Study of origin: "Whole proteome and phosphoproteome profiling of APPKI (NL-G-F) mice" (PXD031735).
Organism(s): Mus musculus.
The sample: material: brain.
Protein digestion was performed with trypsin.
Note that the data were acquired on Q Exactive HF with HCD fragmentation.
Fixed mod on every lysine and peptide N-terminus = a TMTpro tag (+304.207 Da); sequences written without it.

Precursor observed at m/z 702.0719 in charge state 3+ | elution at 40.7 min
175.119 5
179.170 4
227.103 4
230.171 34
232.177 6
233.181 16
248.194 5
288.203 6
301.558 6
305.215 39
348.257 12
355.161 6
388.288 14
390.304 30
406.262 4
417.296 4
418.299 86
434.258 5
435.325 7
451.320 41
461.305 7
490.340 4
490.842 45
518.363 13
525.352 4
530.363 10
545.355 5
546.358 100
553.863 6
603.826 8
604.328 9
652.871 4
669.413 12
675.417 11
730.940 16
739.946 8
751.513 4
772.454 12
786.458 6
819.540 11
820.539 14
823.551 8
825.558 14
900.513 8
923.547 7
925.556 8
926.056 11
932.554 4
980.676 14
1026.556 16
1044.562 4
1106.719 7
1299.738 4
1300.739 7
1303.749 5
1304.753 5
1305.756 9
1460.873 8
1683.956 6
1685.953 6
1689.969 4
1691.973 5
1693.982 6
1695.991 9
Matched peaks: y1 (451.320), y3 (980.676), y3^2+ (490.842), b1 (418.299), b2 (546.358), b4 (772.454), b5 (900.513), y4-H3PO4^2+ (525.352), y5-H3PO4 (1106.719), y5-H3PO4^2+ (553.863), y8-H3PO4 (1460.873), y8-H3PO4^2+ (730.940), b7-H3PO4 (1026.556), a1 (390.304), a2 (518.363), parent-H3PO4^3+ (669.413), internal-PE (227.103), internal-QPE (355.161), internal-PK (530.363), whole tag (305.215)
Best candidate: LQPEQGS[Phospho]PKK - very strong, 99%
Error: +1.3 ppm
Share of listed intensity explained: 59%
Bonds covered: 6 of 9
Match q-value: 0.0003
Organism: Mus musculus
Precursor neutral mass: 2103.194 Da